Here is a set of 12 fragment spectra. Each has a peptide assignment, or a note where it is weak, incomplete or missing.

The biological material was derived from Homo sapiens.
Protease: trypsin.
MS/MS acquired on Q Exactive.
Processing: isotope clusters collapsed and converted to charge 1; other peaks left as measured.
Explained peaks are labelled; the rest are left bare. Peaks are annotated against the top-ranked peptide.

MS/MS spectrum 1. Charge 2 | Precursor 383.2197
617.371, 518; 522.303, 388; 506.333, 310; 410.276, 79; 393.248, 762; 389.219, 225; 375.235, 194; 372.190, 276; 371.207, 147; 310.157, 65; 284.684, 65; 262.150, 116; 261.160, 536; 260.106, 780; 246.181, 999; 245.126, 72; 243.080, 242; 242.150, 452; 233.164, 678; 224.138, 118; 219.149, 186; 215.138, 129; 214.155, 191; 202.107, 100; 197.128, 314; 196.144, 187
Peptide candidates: unassigned

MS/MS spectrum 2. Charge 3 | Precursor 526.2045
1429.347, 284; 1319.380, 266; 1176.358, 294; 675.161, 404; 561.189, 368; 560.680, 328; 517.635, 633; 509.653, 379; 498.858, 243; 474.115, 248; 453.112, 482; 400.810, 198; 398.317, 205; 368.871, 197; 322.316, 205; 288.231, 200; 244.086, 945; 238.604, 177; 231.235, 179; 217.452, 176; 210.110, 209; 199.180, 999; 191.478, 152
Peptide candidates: not identified

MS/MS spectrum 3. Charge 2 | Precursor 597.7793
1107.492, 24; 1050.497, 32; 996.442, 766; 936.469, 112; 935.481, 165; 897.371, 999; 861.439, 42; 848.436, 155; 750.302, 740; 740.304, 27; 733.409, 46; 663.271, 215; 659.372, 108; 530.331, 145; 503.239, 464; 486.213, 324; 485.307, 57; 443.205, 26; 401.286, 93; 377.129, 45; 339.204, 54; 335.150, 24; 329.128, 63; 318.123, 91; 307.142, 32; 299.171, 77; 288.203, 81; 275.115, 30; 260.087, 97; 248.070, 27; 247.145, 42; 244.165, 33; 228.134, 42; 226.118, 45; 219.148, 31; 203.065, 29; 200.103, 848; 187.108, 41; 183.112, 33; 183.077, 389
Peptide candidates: unknown

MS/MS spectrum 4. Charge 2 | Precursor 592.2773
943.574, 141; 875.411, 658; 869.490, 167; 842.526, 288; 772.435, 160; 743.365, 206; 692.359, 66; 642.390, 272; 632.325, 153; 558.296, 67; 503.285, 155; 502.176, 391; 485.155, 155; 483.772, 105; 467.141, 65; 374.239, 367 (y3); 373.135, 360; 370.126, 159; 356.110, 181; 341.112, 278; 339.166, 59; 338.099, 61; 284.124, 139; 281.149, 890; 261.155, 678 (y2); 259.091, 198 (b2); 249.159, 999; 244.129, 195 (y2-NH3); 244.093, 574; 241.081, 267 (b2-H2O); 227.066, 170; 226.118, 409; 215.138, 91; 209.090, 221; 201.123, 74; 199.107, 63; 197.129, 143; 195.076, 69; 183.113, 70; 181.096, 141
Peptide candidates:
* EEM[Oxidation]M[Oxidation]RTLNK (90%)
Organism: Homo sapiens

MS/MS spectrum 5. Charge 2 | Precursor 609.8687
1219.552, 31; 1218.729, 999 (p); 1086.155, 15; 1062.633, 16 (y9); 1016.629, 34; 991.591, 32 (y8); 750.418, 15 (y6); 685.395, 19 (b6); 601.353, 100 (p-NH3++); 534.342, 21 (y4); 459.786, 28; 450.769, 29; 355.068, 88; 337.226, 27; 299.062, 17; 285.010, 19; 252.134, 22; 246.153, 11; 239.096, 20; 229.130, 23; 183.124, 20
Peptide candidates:
* RALKSEFLVR (90%)

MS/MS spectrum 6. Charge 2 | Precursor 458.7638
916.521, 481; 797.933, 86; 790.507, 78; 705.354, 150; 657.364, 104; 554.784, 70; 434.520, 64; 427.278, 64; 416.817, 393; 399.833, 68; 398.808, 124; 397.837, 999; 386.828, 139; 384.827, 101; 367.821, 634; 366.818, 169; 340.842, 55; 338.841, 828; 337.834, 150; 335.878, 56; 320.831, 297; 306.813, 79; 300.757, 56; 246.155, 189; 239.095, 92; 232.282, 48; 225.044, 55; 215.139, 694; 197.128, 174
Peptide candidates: unknown

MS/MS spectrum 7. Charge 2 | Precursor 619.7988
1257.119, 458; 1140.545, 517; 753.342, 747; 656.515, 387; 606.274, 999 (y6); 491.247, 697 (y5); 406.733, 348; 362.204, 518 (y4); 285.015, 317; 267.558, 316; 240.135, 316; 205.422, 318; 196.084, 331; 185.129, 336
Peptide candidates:
* ATPYVTDETGGK (85%)
Organism: Homo sapiens

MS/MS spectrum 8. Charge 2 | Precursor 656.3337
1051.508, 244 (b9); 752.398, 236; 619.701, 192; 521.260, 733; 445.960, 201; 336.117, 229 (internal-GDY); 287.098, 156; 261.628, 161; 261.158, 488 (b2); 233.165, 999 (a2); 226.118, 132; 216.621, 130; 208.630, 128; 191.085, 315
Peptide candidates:
* FLGDYVENLNK (45%)

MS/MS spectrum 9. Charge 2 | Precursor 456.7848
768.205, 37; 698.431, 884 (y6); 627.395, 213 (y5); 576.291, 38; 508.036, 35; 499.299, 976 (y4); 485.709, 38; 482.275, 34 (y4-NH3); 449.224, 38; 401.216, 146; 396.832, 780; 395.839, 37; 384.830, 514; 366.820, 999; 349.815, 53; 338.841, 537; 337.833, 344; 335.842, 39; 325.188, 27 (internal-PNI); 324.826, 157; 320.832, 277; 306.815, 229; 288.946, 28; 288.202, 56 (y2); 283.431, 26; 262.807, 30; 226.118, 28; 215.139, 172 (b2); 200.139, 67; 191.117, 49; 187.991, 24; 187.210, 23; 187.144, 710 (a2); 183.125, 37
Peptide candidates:
* TLAKPNIR (70%)

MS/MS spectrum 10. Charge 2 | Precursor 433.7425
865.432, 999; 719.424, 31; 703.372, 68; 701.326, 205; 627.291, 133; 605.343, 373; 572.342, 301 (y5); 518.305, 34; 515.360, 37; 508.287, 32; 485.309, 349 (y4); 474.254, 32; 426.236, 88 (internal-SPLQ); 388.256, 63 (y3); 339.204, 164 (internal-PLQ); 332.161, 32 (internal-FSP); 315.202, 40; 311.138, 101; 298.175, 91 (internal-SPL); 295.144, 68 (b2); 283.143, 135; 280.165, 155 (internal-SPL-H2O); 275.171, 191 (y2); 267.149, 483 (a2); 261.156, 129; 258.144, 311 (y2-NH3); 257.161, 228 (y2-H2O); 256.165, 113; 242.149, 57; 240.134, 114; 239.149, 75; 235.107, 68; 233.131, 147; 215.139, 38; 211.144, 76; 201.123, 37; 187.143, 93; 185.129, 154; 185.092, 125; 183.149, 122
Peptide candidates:
* FFSPLQK (75%)

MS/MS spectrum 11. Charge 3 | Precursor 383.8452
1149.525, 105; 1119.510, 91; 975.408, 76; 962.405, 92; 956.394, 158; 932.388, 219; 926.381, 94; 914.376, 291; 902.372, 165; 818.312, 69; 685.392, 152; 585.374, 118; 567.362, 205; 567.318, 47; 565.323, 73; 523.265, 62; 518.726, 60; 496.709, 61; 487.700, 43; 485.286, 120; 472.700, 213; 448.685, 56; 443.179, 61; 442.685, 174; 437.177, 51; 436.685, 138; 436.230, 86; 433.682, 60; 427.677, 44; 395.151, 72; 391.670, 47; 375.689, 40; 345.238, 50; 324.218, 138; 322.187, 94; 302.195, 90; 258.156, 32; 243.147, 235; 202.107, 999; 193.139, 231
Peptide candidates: not identified

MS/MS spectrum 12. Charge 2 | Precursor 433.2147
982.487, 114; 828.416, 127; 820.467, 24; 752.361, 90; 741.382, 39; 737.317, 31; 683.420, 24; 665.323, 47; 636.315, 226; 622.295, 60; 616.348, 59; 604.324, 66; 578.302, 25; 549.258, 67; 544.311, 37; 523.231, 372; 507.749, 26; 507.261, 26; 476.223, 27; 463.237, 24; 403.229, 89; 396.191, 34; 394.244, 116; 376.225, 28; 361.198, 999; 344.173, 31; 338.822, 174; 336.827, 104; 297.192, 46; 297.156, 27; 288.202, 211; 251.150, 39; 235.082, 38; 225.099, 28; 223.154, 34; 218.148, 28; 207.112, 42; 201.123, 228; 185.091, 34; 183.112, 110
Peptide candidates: unassigned